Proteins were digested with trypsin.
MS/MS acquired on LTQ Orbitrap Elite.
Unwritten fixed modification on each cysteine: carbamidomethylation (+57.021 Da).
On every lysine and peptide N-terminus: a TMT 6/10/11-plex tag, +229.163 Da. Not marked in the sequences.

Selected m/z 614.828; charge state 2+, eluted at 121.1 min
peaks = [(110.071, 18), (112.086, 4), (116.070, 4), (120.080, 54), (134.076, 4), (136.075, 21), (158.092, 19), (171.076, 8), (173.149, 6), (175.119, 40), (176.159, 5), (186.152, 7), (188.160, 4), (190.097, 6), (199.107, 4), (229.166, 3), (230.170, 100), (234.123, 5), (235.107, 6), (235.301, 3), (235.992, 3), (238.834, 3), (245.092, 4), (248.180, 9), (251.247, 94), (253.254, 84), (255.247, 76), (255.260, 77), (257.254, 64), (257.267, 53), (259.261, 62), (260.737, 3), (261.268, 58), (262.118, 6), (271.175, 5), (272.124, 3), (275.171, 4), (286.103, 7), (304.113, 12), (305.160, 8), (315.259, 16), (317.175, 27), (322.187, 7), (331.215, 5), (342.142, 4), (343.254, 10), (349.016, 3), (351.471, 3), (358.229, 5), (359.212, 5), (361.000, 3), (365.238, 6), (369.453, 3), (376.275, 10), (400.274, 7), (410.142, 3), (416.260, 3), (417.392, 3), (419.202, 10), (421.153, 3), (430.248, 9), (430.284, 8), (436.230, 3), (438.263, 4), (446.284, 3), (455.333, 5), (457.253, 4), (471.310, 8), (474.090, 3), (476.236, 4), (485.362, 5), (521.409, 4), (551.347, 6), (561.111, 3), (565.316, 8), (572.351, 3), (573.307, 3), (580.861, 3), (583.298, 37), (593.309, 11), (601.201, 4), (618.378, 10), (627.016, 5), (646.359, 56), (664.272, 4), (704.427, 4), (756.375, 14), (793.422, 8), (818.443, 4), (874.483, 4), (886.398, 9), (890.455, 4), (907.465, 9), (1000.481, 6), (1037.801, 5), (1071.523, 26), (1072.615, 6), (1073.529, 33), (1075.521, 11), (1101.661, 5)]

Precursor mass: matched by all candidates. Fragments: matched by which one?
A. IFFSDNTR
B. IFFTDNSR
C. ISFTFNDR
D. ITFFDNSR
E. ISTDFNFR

E. The matched b and y ions number 3 for A, 3 for B, 4 for C, 3 for D and 10 for E.

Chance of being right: 99%
Matched peaks: 175.119 -> y1+, 322.187 -> y2+, 436.230 -> y3+, 583.298 -> y4+, 886.398 -> y7+, 343.254 -> b1+, 430.284 -> b2+, 646.359 -> b4+, 793.422 -> b5+, 907.465 -> b6+, 158.092 -> y1-NH3+, 305.160 -> y2-NH3+, 419.202 -> y3-NH3+, 890.455 -> b6-NH3+, 315.259 -> a1+, 286.103 -> STD-H2O internal, 304.113 -> STD internal, 112.086 -> R-NH3 immonium, 120.080 -> F immonium, 230.170 -> cleaved tag